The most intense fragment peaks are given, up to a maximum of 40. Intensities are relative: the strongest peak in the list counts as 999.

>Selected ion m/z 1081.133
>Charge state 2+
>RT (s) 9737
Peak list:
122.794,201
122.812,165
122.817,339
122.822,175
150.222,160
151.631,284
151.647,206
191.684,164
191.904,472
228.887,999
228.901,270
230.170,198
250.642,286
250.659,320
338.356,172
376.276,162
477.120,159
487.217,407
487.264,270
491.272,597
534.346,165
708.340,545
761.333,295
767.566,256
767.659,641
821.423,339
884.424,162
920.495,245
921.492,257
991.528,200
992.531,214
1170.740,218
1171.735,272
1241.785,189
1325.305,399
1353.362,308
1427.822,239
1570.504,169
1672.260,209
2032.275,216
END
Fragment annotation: 230.17 (tag ion) | 376.28 (y1) | 534.35 (y3) | 708.34 (b4) | 821.42 (b5) | 920.50 (b6) | 921.49 (b6 M+1) | 991.53 (b7) | 992.53 (b7 M+1) | 1170.74 (y9) | 1171.74 (y9 M+1)
Call: (+229.16)-EAYDLVAPILEAISAK(+229.16) [0.90]
Calculated monoisotopic mass: 2160.2448 Da
Matched intensity: 24%
Bonds covered: 6 of 15

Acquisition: Source species: Lacticaseibacillus rhamnosus. The sample: strain: BS-Pro-8 (KCTC 15876BP); material: bacterial vesicles (extracellular vesicles and cell-derived vesicles, pooled); method: TMT 6-plex, nano-LC C18, Orbitrap Exploris 480; tmt channels: extracellular vesicles and cell-derived vesicles. The peptides come from proteins digested with trypsin. How were the ions fragmented? By HCD.